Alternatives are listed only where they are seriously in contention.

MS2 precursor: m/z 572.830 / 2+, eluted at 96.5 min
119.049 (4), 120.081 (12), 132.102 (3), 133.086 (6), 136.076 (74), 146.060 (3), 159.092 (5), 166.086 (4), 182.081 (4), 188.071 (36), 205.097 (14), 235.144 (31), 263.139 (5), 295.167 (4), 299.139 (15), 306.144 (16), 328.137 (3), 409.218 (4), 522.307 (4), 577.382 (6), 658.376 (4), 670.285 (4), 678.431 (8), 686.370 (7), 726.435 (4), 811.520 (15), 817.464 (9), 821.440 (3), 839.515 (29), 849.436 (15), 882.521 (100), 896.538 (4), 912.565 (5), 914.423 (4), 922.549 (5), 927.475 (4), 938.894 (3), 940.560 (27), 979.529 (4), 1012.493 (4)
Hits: {"VYPRPIITW": 0.99}
Mods: none
Chemical formula: C57H85N13O12
Explained intensity: 67%
Bond coverage: 4 of 8
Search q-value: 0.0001
Protein match: HERV-H LTR-associating protein 2 (HHLA2, Q9UM44)
Taxon: Homo sapiens
Measured neutral mass: 1143.645 Da
Residues the ladder does not order: V1-Y2, P3-I6
Marked peaks: 882.521 [y7], 136.076 [Imm-Y], 235.144 [a2], 839.515 [b7], 940.560 [b8], 306.144 [y2], 811.520 [a7], 205.097 [y1], 678.431 [int PRPIIT], 577.382 [int PRPII], 912.565 [a8], 922.549 [b8-H2O], 159.092 [Imm-W], 263.139 [b2], 726.435 [b6]

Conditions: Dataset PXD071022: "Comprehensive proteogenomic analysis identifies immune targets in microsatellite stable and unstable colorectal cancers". Sample organism: Homo sapiens. The sample: material: primary tumor tissue (sigmoid colon); clinical group: colon adenocarcinoma; extract: HLA class I peptides (W6/32 immunoprecipitation). Protease treatment was omitted before the peptides were measured. The instrument in this experiment was Orbitrap Ascend.